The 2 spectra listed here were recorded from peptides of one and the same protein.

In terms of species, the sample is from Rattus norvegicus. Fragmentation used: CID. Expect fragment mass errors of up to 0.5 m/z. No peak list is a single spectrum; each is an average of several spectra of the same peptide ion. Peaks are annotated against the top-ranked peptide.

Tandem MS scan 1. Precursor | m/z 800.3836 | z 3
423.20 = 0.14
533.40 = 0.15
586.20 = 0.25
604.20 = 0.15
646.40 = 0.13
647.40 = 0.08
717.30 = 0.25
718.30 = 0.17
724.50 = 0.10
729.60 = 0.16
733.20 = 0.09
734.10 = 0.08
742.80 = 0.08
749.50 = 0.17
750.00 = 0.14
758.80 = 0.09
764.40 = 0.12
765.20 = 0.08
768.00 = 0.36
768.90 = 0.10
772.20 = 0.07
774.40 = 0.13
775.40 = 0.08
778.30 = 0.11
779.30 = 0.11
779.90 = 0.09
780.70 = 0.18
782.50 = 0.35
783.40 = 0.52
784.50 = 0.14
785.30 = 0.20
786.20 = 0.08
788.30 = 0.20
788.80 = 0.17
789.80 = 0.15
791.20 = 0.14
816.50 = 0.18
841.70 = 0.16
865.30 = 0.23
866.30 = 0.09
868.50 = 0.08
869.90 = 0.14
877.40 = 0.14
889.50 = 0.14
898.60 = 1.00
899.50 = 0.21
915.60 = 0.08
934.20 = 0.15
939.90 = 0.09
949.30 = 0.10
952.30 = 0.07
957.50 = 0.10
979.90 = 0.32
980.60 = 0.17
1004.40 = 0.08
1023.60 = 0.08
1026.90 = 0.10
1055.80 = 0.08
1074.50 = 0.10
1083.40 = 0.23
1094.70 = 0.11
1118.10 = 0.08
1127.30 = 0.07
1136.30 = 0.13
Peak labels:
| m/z | ion |
|---|---|
| 423.20 | b4-H2O |
| 533.40 | y5 |
| 586.20 | b5-H2O |
| 604.20 | b5 |
| 646.40 | y6 |
| 717.30 | y7 |
| 724.50 | y14++ |
| 742.80 | b14++ |
| 768.00 | y15++ |
| 783.40 | b15-H2O++ |
| 816.50 | y8 |
| 841.70 | y16++ or b16++ |
| 865.30 | b8 |
| 866.30 | b8 13C |
| 868.50 | b17-H2O++ |
| 869.90 | y17++ |
| 877.40 | b17++ |
| 898.60 | y18++ |
| 915.60 | y9 |
| 934.20 | b18++ |
| 952.30 | b9 |
| 979.90 | y19++ |
| 1023.60 | y20++ |
| 1026.90 | b20++ |
| 1074.50 | b21-H2O++ |
| 1083.40 | b21++ |
| 1118.10 | b22-H2O++ |
| 1127.30 | b22++ |
Putative peptide: Q(-17.03)QNSYGGFSSTQDTVVALDALSK (confidence 99%)

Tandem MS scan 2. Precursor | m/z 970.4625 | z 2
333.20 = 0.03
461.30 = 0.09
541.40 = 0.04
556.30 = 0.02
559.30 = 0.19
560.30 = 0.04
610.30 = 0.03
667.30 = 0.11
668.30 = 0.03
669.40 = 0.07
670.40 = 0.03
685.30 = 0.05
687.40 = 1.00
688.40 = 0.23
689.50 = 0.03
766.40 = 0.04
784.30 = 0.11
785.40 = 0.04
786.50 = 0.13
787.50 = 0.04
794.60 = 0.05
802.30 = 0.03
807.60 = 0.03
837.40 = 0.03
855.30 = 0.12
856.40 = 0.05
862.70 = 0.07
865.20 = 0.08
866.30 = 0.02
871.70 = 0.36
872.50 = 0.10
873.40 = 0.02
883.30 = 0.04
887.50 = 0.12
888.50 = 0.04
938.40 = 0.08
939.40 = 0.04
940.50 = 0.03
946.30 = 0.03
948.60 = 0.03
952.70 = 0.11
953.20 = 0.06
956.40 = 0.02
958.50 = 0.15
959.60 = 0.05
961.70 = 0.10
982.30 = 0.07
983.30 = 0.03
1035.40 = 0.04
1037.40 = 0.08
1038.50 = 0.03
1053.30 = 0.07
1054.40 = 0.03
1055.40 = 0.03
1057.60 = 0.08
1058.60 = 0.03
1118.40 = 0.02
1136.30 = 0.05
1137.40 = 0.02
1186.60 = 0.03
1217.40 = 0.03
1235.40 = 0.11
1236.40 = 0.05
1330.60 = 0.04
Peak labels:
| m/z | ion |
|---|---|
| 461.30 | y4 |
| 610.30 | b6 |
| 667.30 | b7 |
| 668.30 | b7 13C |
| 669.40 | y6-H2O |
| 687.40 | y6 |
| 688.40 | y6 13C |
| 786.50 | y7 |
| 787.50 | y7 13C |
| 855.30 | a9 |
| 871.70 | y17++ |
| 883.30 | b9 |
| 887.50 | y8 |
| 888.50 | y8 13C |
| 958.50 | y9 |
| 959.60 | y9 13C |
| 961.70 | parent-H2O++ |
| 982.30 | b10 |
| 983.30 | b10 13C |
| 1035.40 | b11-H2O |
| 1053.30 | b11 |
| 1054.40 | b11 13C |
| 1057.60 | y10 |
| 1058.60 | y10 13C |
| 1186.60 | y11 |
| 1235.40 | b13-H2O |
| 1236.40 | b13-H2O 13C |
Putative peptide: Q(-17.03)SPGPC(+57.02)GSEVATVPETGRK (confidence 99%)

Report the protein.
Alpha-1-inhibitor 3 (A1i3, P14046).

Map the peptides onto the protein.
QSPGPCGSEVATVPETGRK (881-899), QQNSYGGFSSTQDTVVALDALSK (1244-1266).

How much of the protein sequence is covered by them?
42 of its 1477 residues (3%).